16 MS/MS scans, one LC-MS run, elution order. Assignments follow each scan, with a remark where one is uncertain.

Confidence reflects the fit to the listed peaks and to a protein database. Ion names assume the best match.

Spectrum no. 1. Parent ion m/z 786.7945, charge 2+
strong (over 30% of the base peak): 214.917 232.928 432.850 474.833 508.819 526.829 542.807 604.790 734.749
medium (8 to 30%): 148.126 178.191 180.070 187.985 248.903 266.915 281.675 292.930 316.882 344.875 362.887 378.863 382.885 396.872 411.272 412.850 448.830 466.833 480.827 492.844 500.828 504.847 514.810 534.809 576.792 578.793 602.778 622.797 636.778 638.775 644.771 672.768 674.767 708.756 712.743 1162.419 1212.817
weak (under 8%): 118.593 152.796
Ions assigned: none
ID: unidentified

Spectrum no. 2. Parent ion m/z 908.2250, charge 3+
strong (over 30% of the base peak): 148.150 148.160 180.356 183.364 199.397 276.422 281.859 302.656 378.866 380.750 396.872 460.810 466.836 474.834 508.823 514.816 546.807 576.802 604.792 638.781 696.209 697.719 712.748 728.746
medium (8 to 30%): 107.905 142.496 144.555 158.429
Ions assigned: none
ID: no reliable match

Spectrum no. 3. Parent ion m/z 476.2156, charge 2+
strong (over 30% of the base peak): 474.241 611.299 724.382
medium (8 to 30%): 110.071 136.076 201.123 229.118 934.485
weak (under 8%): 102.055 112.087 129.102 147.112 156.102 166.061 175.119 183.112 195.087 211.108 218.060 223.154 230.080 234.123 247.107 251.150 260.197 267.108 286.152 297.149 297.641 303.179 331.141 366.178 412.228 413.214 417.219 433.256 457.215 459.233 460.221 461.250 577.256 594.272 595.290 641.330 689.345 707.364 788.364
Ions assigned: 147.112 y1 +K, 413.214 y3 +HE, 641.330 y5 +EV, 788.364 y6 +M[+15.9949], 129.102 y1-H2O, 247.107 b2-CH4SO, 102.055 Imm-E, 110.071 Imm-H, 136.076 Imm-Y
ID: YM[+15.9949]EVHEK
ID confidence: 0.85
Mass error: -0.1 ppm
Share of listed intensity explained: 11%

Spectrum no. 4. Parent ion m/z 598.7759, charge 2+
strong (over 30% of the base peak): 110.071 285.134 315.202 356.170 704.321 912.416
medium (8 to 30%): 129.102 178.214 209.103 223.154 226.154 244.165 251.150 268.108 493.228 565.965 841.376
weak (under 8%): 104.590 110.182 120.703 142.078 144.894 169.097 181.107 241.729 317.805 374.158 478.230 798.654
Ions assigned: 478.230 y4, 704.321 y6 +PE, 841.376 y7 +H, 912.416 y8 +A, 285.134 b2 +FH, 356.170 b3 +A, 493.228 b4 +H, 181.107 HA-CO internal, 209.103 HA internal, 110.071 Imm-H
ID: FHAHPESSER
ID confidence: 0.90
Mass error: +0.2 ppm
Share of listed intensity explained: 56%

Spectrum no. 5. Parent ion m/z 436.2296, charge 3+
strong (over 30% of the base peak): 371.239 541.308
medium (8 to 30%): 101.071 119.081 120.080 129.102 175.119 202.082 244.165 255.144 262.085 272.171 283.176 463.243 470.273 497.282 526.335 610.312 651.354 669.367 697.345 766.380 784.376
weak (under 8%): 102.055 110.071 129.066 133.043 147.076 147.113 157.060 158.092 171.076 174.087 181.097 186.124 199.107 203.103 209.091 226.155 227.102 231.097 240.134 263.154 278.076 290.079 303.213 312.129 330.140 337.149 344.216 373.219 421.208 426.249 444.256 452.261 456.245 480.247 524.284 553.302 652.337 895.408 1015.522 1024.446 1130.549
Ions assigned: 175.119 y1 +R, 272.171 y2 +P, 373.219 y3 +T, 470.273 y4 +P, 227.102 b2 +EP, 158.092 y1-NH3, 255.144 y2-NH3, 452.261 y4-H2O, 209.091 b2-H2O, 337.149 b3-H2O, 102.055 a1, 199.107 a2, 101.071 Imm-Q
ID: EPQKPEQPTPR
ID confidence: 0.90
Mass error: -0.6 ppm
Share of listed intensity explained: 20%
Likely also present: NSQPATPR (2+, m/z 435.72): 202.082 b2, 330.140 b3, 444.256 y4, 541.308 y5, 669.367 y6

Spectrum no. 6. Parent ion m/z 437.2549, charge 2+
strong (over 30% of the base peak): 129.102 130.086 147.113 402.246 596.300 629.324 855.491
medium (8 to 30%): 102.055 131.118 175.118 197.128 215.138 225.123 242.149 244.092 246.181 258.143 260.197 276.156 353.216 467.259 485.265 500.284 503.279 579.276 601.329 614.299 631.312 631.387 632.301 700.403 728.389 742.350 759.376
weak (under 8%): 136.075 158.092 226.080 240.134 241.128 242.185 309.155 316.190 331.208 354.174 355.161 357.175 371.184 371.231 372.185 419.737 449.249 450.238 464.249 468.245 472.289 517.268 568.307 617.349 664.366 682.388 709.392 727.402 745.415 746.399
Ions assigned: 147.113 y1 +K, 260.197 y2 +I, 503.279 y4 +NE, 631.387 y5 +K, 316.190 y5(2+), 371.231 b3 +ELK, 485.265 b4 +N, 727.402 b6 +EI, 129.102 y1-H2O, 130.086 y1-NH3, 242.185 y2-H2O, 225.123 b2-H2O, 353.216 b3-H2O, 467.259 b4-H2O, 468.245 b4-NH3, 596.300 b5-H2O, 709.392 b6-H2O, 102.055 a1, 215.138 a2, 354.174 KNE-H2O internal, 357.175 NEI internal, 372.185 KNE internal
ID: ELKNEIK
ID confidence: 0.80
Likely also present: TRLEEVK (2+, m/z 437.75): 246.181 y2, 500.284 b4, 617.349 y5, 629.324 b5, 728.389 b6

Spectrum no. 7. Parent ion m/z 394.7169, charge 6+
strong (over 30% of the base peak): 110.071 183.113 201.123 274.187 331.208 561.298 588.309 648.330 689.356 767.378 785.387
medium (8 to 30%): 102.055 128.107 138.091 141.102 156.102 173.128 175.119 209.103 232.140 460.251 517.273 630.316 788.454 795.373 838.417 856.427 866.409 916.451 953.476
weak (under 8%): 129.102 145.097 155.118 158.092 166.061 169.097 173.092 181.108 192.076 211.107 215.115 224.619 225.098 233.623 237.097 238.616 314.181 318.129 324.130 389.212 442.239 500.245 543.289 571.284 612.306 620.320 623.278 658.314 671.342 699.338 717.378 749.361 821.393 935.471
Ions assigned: none
ID: no peptide assigned
Seems to contain ions of: EVPAHSTEVGR (3+, m/z 394.54): 175.119 y1, 232.140 y2, 331.208 y3, 460.251 y4, 561.298 y5, 648.330 y6, 785.387 y7, 856.427 y8, 953.476 y9

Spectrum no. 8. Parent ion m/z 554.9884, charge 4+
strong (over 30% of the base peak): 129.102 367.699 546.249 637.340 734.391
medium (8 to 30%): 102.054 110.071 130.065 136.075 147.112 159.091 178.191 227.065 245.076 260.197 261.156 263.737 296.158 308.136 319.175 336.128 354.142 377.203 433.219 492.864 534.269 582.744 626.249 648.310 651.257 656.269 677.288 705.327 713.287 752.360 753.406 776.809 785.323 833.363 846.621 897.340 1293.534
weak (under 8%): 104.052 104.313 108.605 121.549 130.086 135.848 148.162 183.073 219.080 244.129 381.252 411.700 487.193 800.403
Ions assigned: 147.112 y1 +K, 261.156 y2 +N, 534.269 y4 +SW, 648.310 y5 +N, 705.327 y6 +G, 354.142 b3 +ESH, 656.269 b10(2+), 713.287 b11(2+) +N, 785.323 b13(2+) +SG, 129.102 y1-H2O, 130.086 y1-NH3, 244.129 y2-NH3, 336.128 b3-H2O, 651.257 b5-H2O, 582.744 b9-H2O(2+), 1293.534 b10-H2O, 776.809 b13-NH3(2+), 102.054 a1, 110.071 Imm-H, 159.091 Imm-W
ID: ESHWEENRNENSGNSWNK
ID confidence: 0.90
Mass error: -1.0 ppm
Share of listed intensity explained: 35%

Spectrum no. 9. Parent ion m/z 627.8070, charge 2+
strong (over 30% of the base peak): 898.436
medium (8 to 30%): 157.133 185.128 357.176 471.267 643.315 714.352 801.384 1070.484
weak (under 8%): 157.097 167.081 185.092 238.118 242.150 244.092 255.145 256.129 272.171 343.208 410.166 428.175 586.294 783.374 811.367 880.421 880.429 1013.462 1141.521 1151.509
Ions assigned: 272.171 y2 +PR, 343.208 y3 +A, 471.267 y5 +GA, 586.294 y6 +D, 643.315 y7 +G, 714.352 y8 +A, 801.384 y9 +S, 898.436 y10 +P, 1013.462 y11 +D, 1070.484 y12 +G, 1141.521 y13 +A, 185.128 b2 +LA, 242.150 b3 +G, 357.176 b4 +D, 255.145 y2-NH3, 783.374 y9-H2O, 880.429 y10-H2O, 157.133 a2, 157.097 PS-CO internal, 167.081 PS-H2O internal, 185.092 PS internal, 238.118 PSA-H2O internal, 244.092 AGD internal, 256.129 PSA internal, 428.175 PSAGD internal
ID: LAGDPSAGDGAAPR
ID confidence: 0.99
Mass error: -0.5 ppm
Share of listed intensity explained: 97%

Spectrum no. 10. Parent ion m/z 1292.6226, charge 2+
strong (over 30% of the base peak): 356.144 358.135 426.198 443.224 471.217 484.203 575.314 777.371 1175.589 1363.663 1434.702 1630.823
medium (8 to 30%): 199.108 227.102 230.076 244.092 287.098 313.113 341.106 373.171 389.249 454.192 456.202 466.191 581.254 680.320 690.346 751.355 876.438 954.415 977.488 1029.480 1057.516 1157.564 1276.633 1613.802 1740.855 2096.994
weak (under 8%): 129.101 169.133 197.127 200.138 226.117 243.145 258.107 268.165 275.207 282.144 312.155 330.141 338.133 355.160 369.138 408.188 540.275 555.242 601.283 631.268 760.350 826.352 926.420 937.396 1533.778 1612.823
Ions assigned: 275.207 y2 +KK, 389.249 y3 +N, 575.314 y5 +GE, 690.346 y6 +D, 777.371 y7 +S, 876.438 y8 +V, 977.488 y9 +T, 1175.589 y11 +PT, 1276.633 y12 +T, 1363.663 y13 +S, 1434.702 y14 +A, 1533.778 y15 +V, 1630.823 y16 +P, 1057.516 y20(2+), 244.092 b3 +AGD, 358.135 b4 +N, 471.217 b5 +I, 826.352 b8 +PEE, 954.415 b9 +Q, 129.101 y1-H2O, 760.350 y7-NH3, 1612.823 y16-H2O, 1613.802 y16-NH3, 1740.855 y17-H2O, 2096.994 y20-NH3, 341.106 b4-NH3, 454.192 b5-NH3, 937.396 b9-NH3, 330.141 a4, 443.224 a5, 926.420 a9, 169.133 PV-CO internal, 197.127 PV internal, 199.108 TP internal, 226.117 QP internal, 227.102 PE internal, 230.076 DN internal, 243.145 NK internal, 258.107 EQ internal, 268.165 PVA internal, 287.098 GDN internal, 338.133 PEE-H2O internal, 355.160 EQP internal, 356.144 PEE internal, 484.203 PEEQ internal, 581.254 PEEQP internal, 601.283 PTTVSD internal, 680.320 PEEQPV internal
ID: AGDNIPEEQPVASTPTTVSDGENKK
ID confidence: 0.99
Mass error: +0.2 ppm
Share of listed intensity explained: 83%

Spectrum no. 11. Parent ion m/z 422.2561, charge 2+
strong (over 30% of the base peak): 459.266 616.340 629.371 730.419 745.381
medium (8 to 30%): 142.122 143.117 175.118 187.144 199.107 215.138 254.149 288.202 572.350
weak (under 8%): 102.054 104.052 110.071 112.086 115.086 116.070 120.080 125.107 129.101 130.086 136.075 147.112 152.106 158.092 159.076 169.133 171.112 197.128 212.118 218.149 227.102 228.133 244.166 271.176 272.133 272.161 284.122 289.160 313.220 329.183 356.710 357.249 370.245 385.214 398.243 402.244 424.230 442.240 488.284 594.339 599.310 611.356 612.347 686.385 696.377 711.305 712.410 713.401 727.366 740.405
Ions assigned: 175.118 y1 +R, 289.160 y3 +GG, 402.244 y4 +L, 459.266 y5 +G, 572.350 y6 +I, 629.371 y7 +G, 730.419 y8 +T, 215.138 b2 +IT, 272.161 b3 +G, 158.092 y1-NH3, 272.133 y3-NH3, 385.214 y4-NH3, 442.240 y5-NH3, 612.347 y7-NH3, 712.410 y8-H2O, 356.710 y8-H2O(2+), 197.128 b2-H2O, 254.149 b3-H2O, 187.144 a2, 244.166 a3, 143.117 GI-CO internal, 159.076 TG internal, 171.112 GI internal, 228.133 GIG internal, 329.183 TGIG internal, 112.086 Imm-R-NH3
ID: ITGIGLGGR
ID confidence: 0.99
Mass error: +0.3 ppm
Share of listed intensity explained: 68%

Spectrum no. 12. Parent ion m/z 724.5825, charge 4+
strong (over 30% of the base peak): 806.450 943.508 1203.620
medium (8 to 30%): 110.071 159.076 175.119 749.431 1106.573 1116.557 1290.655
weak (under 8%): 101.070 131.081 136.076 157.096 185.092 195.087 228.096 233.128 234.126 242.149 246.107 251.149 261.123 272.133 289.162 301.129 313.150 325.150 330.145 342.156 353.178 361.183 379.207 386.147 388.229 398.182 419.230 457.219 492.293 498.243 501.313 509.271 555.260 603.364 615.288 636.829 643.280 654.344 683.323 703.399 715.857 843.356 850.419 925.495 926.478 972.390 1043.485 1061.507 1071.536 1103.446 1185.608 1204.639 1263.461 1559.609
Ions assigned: 175.119 y1 +R, 361.183 y3 +GE, 498.243 y4 +H, 555.260 y5 +G, 683.323 y6 +Q, 843.356 y7 +C[+57.0215], 972.390 y8 +E, 1103.446 y9 +M, 1263.461 y10 +C[+57.0215], 251.149 b2 +IH, 379.207 b3 +Q, 492.293 b4 +I, 703.399 b7 +GPG, 850.419 b8 +M[+15.9949], 1559.609 y13-H2O, 101.070 Imm-Q, 110.071 Imm-H
ID: IHQIGPGM[+15.9949]VQQIQSVC[+57.0215]MEC[+57.0215]QGHGER
ID confidence: 0.99
Mass error: -1.2 ppm
Share of listed intensity explained: 16%

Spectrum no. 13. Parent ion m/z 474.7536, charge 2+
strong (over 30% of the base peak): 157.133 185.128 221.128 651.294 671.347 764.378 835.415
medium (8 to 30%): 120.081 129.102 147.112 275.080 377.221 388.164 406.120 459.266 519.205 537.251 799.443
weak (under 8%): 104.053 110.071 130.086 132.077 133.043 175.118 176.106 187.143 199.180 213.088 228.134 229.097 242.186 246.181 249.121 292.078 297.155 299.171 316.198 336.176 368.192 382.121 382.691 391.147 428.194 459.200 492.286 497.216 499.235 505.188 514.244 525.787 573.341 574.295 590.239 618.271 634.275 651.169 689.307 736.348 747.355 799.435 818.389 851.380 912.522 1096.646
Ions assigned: 147.112 y1 +K, 246.181 y2 +V, 377.221 y3 +M, 537.251 y4 +C[+57.0215], 651.294 y5 +N, 764.378 y6 +L, 382.691 y6(2+), 835.415 y7 +A, 185.128 b2 +IA, 129.102 y1-H2O, 130.086 y1-NH3, 747.355 y6-NH3, 818.389 y7-NH3, 157.133 a2, 228.134 LN internal, 275.080 NC[+57.0215] internal, 292.078 C[+57.0215]M internal, 299.171 ALN internal, 388.164 LNC[+57.0215] internal, 391.147 C[+57.0215]MV internal, 406.120 NC[+57.0215]M internal, 459.200 ALNC[+57.0215] internal, 505.188 NC[+57.0215]MV internal, 519.205 LNC[+57.0215]M internal, 104.053 Imm-M, 133.043 Imm-C(cam)
ID: IALNC[+57.0215]MVK
ID confidence: 0.99
Mass error: -0.6 ppm
Share of listed intensity explained: 70%

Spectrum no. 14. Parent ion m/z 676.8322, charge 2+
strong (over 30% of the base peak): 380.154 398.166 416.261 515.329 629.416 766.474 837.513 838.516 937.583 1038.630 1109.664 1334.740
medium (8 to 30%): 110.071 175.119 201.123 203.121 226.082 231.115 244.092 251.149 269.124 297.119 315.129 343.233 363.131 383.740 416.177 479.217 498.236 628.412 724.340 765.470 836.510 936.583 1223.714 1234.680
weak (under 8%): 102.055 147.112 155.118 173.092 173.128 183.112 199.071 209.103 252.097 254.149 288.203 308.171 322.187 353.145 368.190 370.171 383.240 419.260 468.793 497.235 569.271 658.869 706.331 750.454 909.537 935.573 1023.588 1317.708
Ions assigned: none
ID: no confident match
Seems to contain ions of: ENATVAHLVGALR (2+, m/z 675.88): 175.119 y1, 244.092 b2, 288.203 y2, 315.129 b3, 416.177 b4, 416.261 y4, 515.329 y5, 628.412 y6, 765.470 y7, 836.510 y8, 935.573 y9

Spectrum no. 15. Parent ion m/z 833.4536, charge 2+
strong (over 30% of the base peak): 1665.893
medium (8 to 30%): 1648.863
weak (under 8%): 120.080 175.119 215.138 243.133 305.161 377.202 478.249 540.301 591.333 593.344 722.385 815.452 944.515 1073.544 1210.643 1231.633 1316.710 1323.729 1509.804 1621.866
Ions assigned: 175.119 y1 +R, 593.344 y5, 722.385 y6 +E, 1210.643 y10, 1323.729 y11 +L, 1509.804 y13 +GE, 944.515 b8, 1073.544 b9 +E, 1231.633 b11 +TG, 305.161 y2-NH3, 1665.893 parent, 120.080 Imm-F
ID: RGELFLVEETGLFR
ID confidence: 0.90
Mass error: +2.4 ppm
Share of listed intensity explained: 79%

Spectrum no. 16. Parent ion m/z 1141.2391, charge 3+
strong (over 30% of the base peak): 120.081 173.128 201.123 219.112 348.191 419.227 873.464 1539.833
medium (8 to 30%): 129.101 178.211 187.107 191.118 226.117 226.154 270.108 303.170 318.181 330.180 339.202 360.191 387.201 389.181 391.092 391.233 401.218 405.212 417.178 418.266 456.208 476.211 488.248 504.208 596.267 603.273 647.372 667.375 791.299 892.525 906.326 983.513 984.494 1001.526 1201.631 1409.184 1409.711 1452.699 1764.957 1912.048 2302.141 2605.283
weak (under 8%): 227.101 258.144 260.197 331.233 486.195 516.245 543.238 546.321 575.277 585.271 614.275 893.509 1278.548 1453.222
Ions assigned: 260.197 y2 +IK, 331.233 y3 +A, 418.266 y4 +S, 546.321 y5 +Q, 647.372 y6 +T, 873.464 y8 +PE, 1001.526 y9 +Q, 1201.631 y11 +TV, 1539.833 y14 +PQI, 1764.957 y16 +PK, 1912.048 y17 +F, 2302.141 y20 +C[+57.0215]DD, 2605.283 y23 +GFV, 1409.184 y25(2+) +PD, 1452.699 y26(2+) +S, 201.123 b2 +SI, 348.191 b3 +F, 419.227 b4 +A, 129.101 y1-H2O, 983.513 y9-H2O, 984.494 y9-NH3, 330.180 b3-H2O, 401.218 b4-H2O, 173.128 a2, 391.233 a4, 187.107 VS internal, 191.118 FA-CO internal, 219.112 FA internal, 226.117 PQ internal, 226.154 PK internal, 227.101 PE internal, 258.144 AVS internal, 270.108 PDG internal, 318.181 FAV internal, 339.202 PQI internal, 391.092 C[+57.0215]DD internal, 405.212 FAVS internal, 417.178 PDGF internal, 456.208 QPET internal, 488.248 DFPK internal, 516.245 PDGFV internal, 543.238 PETQS internal, 614.275 PETQSA internal, 667.375 PQITVQ internal, 120.081 Imm-F
ID: SIFAVSPDGFVC[+57.0215]DDFPKPQITVQPETQSAIK
ID confidence: 0.99
Mass error: +1.3 ppm
Share of listed intensity explained: 83%

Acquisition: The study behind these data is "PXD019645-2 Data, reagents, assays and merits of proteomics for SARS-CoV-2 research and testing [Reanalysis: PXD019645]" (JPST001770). The digesting enzyme was trypsin. Instrument | Orbitrap Fusion Lumos.